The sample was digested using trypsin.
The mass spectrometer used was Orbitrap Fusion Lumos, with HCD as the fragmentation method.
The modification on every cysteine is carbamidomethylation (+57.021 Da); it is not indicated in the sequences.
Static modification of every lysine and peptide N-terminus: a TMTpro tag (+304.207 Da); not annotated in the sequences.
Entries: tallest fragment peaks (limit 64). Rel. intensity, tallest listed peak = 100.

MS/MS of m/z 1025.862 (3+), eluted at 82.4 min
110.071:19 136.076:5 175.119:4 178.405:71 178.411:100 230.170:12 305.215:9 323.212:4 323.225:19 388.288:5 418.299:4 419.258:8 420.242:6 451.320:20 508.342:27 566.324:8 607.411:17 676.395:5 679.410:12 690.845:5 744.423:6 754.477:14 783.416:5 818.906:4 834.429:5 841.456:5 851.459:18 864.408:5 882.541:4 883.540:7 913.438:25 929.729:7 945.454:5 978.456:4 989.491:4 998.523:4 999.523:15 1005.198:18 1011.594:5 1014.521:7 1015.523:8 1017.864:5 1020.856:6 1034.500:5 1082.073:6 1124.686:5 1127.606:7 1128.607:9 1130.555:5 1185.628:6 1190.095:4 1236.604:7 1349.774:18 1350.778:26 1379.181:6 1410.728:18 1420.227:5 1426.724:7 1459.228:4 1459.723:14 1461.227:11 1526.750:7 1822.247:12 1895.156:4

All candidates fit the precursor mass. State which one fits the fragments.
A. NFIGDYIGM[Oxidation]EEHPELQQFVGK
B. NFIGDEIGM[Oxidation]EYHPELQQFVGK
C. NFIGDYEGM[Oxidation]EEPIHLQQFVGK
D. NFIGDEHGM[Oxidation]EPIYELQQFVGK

Candidate A.

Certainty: 0.99
Fragment annotation:
451.320: y1
508.342: y2
607.411: y3
754.477: y4
882.541: y5
1349.774: y9
419.258: b1
566.324: b2
679.410: b3
851.459: b5
1014.521: b6
1127.606: b7
1190.095: y18-H2O++
834.429: b5-NH3
110.071: Imm-H
136.076: Imm-Y
305.215: whole tag
1015.523: b6 M+1
1128.607: b7 M+1
1350.778: y9 M+1